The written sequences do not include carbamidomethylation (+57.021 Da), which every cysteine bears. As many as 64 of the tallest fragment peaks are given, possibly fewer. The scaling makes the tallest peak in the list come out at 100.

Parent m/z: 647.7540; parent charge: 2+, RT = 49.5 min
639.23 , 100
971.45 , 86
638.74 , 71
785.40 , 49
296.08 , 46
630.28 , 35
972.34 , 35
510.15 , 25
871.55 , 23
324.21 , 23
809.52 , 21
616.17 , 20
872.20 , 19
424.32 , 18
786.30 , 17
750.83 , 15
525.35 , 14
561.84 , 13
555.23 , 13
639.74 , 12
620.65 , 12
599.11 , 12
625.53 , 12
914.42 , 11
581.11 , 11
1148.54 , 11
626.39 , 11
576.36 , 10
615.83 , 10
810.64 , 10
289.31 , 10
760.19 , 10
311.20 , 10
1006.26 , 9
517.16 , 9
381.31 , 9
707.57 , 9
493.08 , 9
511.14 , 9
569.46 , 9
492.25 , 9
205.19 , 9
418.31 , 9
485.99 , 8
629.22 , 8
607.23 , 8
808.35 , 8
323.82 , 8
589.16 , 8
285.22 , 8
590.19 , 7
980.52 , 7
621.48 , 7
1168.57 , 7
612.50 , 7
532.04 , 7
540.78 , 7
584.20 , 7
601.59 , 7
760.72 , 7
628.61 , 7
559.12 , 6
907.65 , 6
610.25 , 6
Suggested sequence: CYGEGM(+15.99)YEAAK
Chance of being right: 0.99
Elemental formula: C54H79N13O20S2 | Mass error: -5.5 ppm | Intensity explained: 43% | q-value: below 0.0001 | From protein: Clathrin heavy chain (AB1Y20_005212, A0AB34J4Q6) | Residues: 606-616 | Order not shown by the fragments: C1-Y2, G5-Y7
Ions assigned:
639.23 , 100 precursor-H2O^2+
971.45 , 86 y9
638.74 , 71 ?
785.40 , 49 y7
296.08 , 46 a2
630.28 , 35 ?
972.34 , 35 y9 isotope
510.15 , 25 b4
871.55 , 23 ?
324.21 , 23 b2
809.52 , 21 ?
616.17 , 20 ?
872.20 , 19 ?
424.32 , 18 ?
786.30 , 17 y7 isotope
750.83 , 15 ?
525.35 , 14 ?
561.84 , 13 ?
555.23 , 13 ?
639.74 , 12 ?
620.65 , 12 ?
599.11 , 12 ?
625.53 , 12 ?
914.42 , 11 y8
581.11 , 11 ?
1148.54 , 11 b10
626.39 , 11 ?
576.36 , 10 ?
615.83 , 10 ?
810.64 , 10 ?
289.31 , 10 y3
760.19 , 10 ?
311.20 , 10 ?
1006.26 , 9 b8
517.16 , 9 ?
381.31 , 9 ?
707.57 , 9 ?
493.08 , 9 ?
511.14 , 9 b4 isotope
569.46 , 9 ?
492.25 , 9 b4-H2O
205.19 , 9 ?
418.31 , 9 y4
485.99 , 8 ?
629.22 , 8 ?
607.23 , 8 ?
808.35 , 8 ?
323.82 , 8 ?
589.16 , 8 ?
285.22 , 8 ?
590.19 , 7 ?
980.52 , 7 ?
621.48 , 7 ?
1168.57 , 7 ?
612.50 , 7 ?
532.04 , 7 ?
540.78 , 7 ?
584.20 , 7 ?
601.59 , 7 ?
760.72 , 7 ?
628.61 , 7 ?
559.12 , 6 ?
907.65 , 6 ?
610.25 , 6 ?

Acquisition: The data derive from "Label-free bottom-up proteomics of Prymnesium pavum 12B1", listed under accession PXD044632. In terms of species, the sample is from Prymnesium parvum. The proteins had been digested by trypsin. Instrument: Orbitrap Fusion (fragmentation by CID). MS2 resolution: low (0.5 m/z tolerance).